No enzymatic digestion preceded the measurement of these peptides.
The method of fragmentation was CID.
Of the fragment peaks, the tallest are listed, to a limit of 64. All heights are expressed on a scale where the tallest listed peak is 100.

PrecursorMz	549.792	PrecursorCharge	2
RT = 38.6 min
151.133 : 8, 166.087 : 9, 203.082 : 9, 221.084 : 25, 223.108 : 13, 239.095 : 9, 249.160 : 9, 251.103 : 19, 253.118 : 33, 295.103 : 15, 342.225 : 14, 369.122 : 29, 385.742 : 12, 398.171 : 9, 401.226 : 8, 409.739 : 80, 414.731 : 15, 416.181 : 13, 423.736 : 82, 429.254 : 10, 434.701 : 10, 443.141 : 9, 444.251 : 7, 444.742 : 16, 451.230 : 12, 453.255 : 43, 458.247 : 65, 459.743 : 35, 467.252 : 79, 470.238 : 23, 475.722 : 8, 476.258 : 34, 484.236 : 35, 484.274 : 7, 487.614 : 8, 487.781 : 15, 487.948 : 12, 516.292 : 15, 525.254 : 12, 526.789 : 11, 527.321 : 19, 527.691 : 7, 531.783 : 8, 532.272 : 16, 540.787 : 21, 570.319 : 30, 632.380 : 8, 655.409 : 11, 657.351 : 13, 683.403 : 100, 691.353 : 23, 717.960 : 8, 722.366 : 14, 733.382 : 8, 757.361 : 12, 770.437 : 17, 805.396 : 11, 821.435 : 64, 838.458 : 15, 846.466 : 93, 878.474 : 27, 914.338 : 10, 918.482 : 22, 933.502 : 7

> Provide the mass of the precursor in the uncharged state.
Neutral mass: 1097.569 Da; formula: (m/z − 1.00728) × 2.

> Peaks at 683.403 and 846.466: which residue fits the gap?
The gap amounts to 163.063; the matching residue is tyrosine (Y) at residue mass 163.063.

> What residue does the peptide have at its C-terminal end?
F, that is, phenylalanine.

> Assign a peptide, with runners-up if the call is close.
GRKPMLYSF
Certainty: 0.99
Runners-up: -

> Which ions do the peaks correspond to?
683.403 b6
846.466 b7
423.736 b7^2+
467.252 b8^2+
458.247 b8-H2O^2+
253.118 y2
570.319 b5
540.787 precursor-H2O^2+
251.103 internal-YS
414.731 b7-H2O^2+
342.225 b3
223.108 internal-YS-CO
416.181 y3
757.361 y6
655.409 a6
398.171 y3-H2O
166.087 y1
933.502 b8

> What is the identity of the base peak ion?
m/z 683.403 corresponds to b6, i.e. the first 6 residues (GRKPML), charge 1+.

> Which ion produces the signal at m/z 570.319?
m/z 570.319 corresponds to b5, i.e. the first 5 residues (GRKPM), charge 1+.

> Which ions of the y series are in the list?
y1, y2, y3 and y6.

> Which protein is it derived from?
Carnitine O-palmitoyltransferase 1, liver isoform (CPT1A, P50416), residues 159 to 167.